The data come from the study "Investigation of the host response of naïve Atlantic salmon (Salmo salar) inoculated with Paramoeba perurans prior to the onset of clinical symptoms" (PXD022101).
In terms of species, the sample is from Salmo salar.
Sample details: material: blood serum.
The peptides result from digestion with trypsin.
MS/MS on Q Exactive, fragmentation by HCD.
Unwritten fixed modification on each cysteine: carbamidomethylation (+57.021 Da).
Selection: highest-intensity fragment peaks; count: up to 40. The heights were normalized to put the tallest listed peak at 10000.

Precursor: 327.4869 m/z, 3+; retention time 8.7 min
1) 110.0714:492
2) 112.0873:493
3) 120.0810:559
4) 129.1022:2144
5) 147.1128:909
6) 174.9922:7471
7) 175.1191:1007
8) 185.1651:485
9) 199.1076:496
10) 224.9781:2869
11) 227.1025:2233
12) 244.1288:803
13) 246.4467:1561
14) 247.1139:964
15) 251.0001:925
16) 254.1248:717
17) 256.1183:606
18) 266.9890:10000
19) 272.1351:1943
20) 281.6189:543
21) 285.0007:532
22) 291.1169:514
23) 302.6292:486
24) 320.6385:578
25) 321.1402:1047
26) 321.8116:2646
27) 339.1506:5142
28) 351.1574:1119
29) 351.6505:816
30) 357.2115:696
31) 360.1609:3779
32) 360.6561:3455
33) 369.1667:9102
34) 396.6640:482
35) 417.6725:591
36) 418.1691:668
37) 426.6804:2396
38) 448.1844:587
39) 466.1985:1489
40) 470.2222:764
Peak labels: no assignments
Sequence: none found